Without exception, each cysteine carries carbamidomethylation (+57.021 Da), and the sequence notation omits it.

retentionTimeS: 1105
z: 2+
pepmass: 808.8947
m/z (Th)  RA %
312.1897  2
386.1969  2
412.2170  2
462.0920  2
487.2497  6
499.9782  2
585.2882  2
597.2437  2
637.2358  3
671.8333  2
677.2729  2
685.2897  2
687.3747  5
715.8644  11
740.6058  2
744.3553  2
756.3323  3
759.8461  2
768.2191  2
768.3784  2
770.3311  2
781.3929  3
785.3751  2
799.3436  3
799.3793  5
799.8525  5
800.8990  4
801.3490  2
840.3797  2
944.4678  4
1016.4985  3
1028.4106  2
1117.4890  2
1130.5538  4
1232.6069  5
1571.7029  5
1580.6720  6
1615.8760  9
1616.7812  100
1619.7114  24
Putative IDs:
1) ADAKTDAEQAQELAR [likely, 65%]
Observed mass: 1615.775 Da
Annotated peaks: {"b4": 386.1969, "b5": 487.2497, "y12-NH3 2+": 671.8333, "y6": 687.3747, "y13 2+": 715.8644, "y8": 944.4678, "y10": 1130.5538, "prec": 1616.7812}

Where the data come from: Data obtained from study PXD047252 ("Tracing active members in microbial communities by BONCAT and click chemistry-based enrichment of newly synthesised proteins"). The study covers Saccharomyces cerevisiae and Escherichia coli str. K-12 substr. W3110. The study develops a workflow to enrich newly synthesised proteins labelled by BONCAT (azidohomoalanine) using click chemistry and streptavidin affinity capture for metaproteomics. It was tested on a mixture of AHA-labelled E. coli shifted from glucose to lactose and unlabelled yeast. It was then applied to a laboratory biogas reactor community shifted from glucose to ethanol. Recorded for this sample: extract: newly synthesised protein eluate (amino acid-blocked streptavidin beads). The digestion used trypsin. Mass spectrometer: Bruker Daltonics timsTOF series.